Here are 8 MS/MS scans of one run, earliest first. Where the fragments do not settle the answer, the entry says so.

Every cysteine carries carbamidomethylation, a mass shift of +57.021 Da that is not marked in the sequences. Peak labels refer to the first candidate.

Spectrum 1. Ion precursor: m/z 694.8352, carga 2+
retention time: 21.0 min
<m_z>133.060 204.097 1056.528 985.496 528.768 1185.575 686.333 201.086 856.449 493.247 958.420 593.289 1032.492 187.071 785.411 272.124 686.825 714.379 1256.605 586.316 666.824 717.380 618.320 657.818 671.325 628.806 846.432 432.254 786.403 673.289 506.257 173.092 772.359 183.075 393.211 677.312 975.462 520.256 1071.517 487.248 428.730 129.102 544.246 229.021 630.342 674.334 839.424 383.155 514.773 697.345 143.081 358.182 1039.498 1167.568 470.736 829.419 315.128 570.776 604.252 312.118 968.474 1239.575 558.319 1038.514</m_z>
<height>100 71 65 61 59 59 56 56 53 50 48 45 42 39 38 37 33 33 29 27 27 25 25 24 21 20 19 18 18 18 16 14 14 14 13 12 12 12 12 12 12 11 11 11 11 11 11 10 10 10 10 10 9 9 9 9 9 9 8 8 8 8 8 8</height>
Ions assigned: [(133.060, "y1+ +N"), (204.097, "y2+ +A"), (604.252, "y6+"), (487.248, "b4+"), (586.316, "b5+ +V"), (714.379, "b6+ +Q"), (785.411, "b7+ +A"), (393.211, "b7++"), (856.449, "b8+ +A"), (428.730, "b8++"), (985.496, "b9+ +E"), (493.247, "b9++"), (1056.528, "b10+ +A"), (528.768, "b10++"), (1185.575, "b11+ +E"), (593.289, "b11++"), (1256.605, "b12+ +A"), (628.806, "b12++"), (187.071, "y2-NH3+"), (315.128, "y3-H2O+"), (697.345, "b6-NH3+"), (839.424, "b8-NH3+"), (968.474, "b9-NH3+"), (1038.514, "b10-H2O+"), (1039.498, "b10-NH3+"), (520.256, "b10-NH3++"), (1167.568, "b11-H2O+"), (1239.575, "b12-NH3+"), (558.319, "a5+"), (143.081, "internal-AA"), (173.092, "internal-AE-CO"), (183.075, "internal-AE-H2O"), (201.086, "internal-AE"), (272.124, "internal-AAE")]
ID: KKDDVQAAEAEAN
Assignment confidence: 99%
Chemical formula: C56H93N17O24
Theoretical neutral mass: 1387.6579 Da
Mass error: -1.5 ppm
Bond coverage: 9 of 12
Neutral mass: 1387.656 Da

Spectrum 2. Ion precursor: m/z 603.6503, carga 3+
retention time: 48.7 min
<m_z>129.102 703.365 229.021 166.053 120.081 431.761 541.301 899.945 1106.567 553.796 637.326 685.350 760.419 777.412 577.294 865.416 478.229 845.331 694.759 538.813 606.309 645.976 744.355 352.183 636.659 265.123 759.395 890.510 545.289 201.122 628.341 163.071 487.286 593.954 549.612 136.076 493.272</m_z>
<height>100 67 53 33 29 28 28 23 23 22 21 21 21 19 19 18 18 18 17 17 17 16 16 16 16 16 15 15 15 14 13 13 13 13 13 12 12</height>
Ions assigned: [(163.071, "y2+ +SG"), (606.309, "y6+"), (703.365, "y7+ +P"), (352.183, "y7++"), (890.510, "b7+"), (1106.567, "b9+ +TD"), (553.796, "b9++"), (685.350, "y7-H2O+"), (545.289, "b9-NH3++"), (637.326, "b11-NH3++"), (541.301, "internal-PSKLD"), (136.076, "imm. Y")]
ID: KIRYESLTDPSKLDSG
Assignment confidence: 90%
Chemical formula: C78H129N21O28
Theoretical neutral mass: 1807.9316 Da
Mass error: -1.4 ppm
Bond coverage: 4 of 15
Neutral mass: 1807.929 Da

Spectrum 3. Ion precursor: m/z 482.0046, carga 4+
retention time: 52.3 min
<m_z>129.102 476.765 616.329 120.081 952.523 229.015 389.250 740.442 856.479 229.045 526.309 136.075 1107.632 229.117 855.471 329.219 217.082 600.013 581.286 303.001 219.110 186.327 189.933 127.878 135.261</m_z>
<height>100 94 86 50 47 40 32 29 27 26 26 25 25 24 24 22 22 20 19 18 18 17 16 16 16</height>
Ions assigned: [(389.250, "y3+ +TRL"), (526.309, "y4+ +H"), (740.442, "y6+ +TL"), (855.471, "y7+ +D"), (952.523, "y8+ +P"), (476.765, "y8++"), (329.219, "b3+ +KVT"), (616.329, "b6+ +ATD"), (217.082, "internal-TD"), (229.117, "internal-DL")]
ID: KVTATDLDEPDTLHTRL
Assignment confidence: 90%
Chemical formula: C82H137N23O30
Theoretical neutral mass: 1923.9902 Da
Mass error: -0.5 ppm
Bond coverage: 7 of 16
Neutral mass: 1923.989 Da

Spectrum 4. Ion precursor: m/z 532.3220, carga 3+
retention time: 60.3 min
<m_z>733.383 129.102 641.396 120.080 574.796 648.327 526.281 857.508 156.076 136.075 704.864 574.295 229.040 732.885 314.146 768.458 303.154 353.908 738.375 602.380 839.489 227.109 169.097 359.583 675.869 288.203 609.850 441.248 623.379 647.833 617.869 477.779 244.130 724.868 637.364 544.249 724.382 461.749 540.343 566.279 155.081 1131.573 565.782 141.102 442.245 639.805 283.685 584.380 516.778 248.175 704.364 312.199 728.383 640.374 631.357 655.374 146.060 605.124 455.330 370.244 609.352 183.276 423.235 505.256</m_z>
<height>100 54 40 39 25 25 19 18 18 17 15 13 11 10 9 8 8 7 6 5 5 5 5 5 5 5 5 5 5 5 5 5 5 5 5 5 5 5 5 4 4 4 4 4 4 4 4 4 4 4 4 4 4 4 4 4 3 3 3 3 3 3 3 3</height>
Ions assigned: [(602.380, "y6+"), (857.508, "y9+ +PGT"), (477.779, "y10++ +P"), (370.244, "b4+"), (584.380, "b6+ +LT"), (641.396, "b7+ +G"), (640.374, "b14++"), (839.489, "y9-H2O+"), (169.097, "b2-NH3+"), (120.080, "b3-H2O++"), (283.685, "b6-H2O++"), (623.379, "b7-H2O+"), (312.199, "b7-H2O++"), (631.357, "b14-H2O++")]
ID: KGAILTGPPGTGKTLLA
Assignment confidence: 90%
Chemical formula: C72H127N19O21
Theoretical neutral mass: 1593.9454 Da
Mass error: -0.8 ppm
Bond coverage: 6 of 16
Neutral mass: 1593.944 Da

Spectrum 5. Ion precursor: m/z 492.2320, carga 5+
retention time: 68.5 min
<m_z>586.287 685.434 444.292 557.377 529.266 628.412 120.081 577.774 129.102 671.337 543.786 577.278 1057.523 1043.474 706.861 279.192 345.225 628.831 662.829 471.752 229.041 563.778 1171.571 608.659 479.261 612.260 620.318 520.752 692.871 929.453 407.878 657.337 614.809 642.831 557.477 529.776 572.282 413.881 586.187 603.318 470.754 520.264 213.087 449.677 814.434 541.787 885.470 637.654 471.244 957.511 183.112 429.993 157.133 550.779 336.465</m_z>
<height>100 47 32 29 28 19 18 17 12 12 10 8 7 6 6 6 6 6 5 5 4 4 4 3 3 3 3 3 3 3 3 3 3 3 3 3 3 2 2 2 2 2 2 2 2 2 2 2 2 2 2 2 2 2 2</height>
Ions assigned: [(471.752, "y8++"), (1171.571, "y10+ +DN"), (471.244, "b9++"), (586.287, "b11++ +DD"), (129.102, "y1-H2O+"), (520.264, "y9-NH3++"), (577.278, "b11-H2O++"), (577.774, "b11-NH3++")]
ID: KSVPVTVDDDDDDNDPENRIAK
Assignment confidence: 60%
Other candidates: another sequence or form [40%]
Neutral mass: 2456.124 Da
Likely also present: KSLERAEAGDNLGALVRGL/4 at m/z 493.03, with y3+ 345.225, y4+ 444.292, y5+ 557.377, y6+ 628.412, y7+ 685.434, b10+ 1057.523

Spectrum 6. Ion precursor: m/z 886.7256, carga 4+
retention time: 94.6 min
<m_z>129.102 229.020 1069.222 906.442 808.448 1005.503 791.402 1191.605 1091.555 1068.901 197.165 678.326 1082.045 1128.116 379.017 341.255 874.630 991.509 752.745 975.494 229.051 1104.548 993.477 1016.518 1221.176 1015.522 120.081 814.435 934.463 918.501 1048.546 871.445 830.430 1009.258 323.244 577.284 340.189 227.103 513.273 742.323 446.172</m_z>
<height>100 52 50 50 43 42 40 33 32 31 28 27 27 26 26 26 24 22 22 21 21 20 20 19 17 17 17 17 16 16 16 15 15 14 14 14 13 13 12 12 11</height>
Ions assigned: [(577.284, "y4+"), (678.326, "y5+ +T"), (791.402, "y6+ +L"), (906.442, "y7+ +D"), (1005.503, "y8+ +V"), (1191.605, "y10+ +SV"), (341.255, "b3+ +KVI"), (808.448, "b15++"), (918.501, "b26+++"), (323.244, "b3-H2O+"), (340.189, "internal-IPE"), (120.081, "imm. F")]
ID: KVIPELNGKLTGM(ox)AFRVPTANVSVVDLTCRLE
Assignment confidence: 90%
Chemical formula: C155H263N43O47S2
Theoretical neutral mass: 3542.8953 Da
Mass error: -6.2 ppm
Bond coverage: 8 of 31
Neutral mass: 3542.873 Da

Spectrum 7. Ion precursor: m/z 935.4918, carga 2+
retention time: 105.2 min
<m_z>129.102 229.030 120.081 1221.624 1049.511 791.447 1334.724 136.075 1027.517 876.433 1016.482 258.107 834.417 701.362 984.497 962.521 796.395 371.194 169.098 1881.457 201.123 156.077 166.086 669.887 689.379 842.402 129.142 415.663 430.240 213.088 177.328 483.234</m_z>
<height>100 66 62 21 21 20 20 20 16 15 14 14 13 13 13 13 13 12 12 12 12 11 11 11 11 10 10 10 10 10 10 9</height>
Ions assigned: [(166.086, "y1+ +F"), (430.240, "b4+"), (791.447, "b7+ +TFI"), (962.521, "b9+ +GN"), (1221.624, "b12+ +STA"), (1334.724, "b13+ +I"), (371.194, "internal-IQE"), (120.081, "imm. F")]
ID: KMAVTFIGNSTAIQELF
Assignment confidence: 90%
Chemical formula: C85H136N20O25S
Theoretical neutral mass: 1868.9706 Da
Mass error: -0.8 ppm
Bond coverage: 6 of 16
Neutral mass: 1868.969 Da

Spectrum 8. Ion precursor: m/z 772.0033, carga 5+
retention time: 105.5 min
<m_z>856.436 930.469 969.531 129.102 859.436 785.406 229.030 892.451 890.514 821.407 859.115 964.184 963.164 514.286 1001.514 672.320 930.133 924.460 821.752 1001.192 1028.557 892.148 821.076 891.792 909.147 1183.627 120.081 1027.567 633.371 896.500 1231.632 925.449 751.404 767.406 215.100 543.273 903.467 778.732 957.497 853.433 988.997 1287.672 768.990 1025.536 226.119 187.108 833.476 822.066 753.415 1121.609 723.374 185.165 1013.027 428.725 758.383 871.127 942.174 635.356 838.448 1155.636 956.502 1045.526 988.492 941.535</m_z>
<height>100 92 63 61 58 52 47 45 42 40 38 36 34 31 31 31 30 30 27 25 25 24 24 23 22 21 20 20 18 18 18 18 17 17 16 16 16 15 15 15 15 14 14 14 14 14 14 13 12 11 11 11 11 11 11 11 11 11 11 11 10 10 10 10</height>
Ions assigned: [(633.371, "y5+"), (833.476, "y7+ +SL"), (890.514, "y8+ +G"), (1027.567, "y9+ +H"), (514.286, "y9++"), (1155.636, "y10+ +Q"), (924.460, "y16++"), (988.492, "y17++ +K"), (821.076, "y21+++"), (1287.672, "y22++ +I"), (891.792, "y23+++ +V"), (930.133, "y24+++ +D"), (963.164, "y25+++ +V"), (723.374, "y32^5"), (543.273, "b5+"), (672.320, "b6+ +E"), (785.406, "b7+ +L"), (856.436, "b8+ +A"), (428.725, "b8++"), (969.531, "b9+ +L"), (1183.627, "b11+ +VD"), (226.119, "b2-H2O+"), (767.406, "b7-H2O+"), (941.535, "a9+"), (120.081, "imm. F"), (821.407, "y21+++ M+1"), (930.469, "y24+++ M+1"), (988.997, "y17++ M+1")]
ID: KDLADELALVDVIEDKLKGEMM(ox)DLQHGSLFLRTP
Assignment confidence: 50%
Other candidates: KDLADELALVDVIEDKLKGEM(ox)MDLQHGSLFLRTP [40%]
Neutral mass: 3854.980 Da

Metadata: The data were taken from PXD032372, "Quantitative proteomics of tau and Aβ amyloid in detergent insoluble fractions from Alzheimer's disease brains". The origin of the sample is Homo sapiens. Protein digestion was performed with Lys-N. Tandem mass spectra were obtained on Orbitrap Eclipse by means of HCD fragmentation.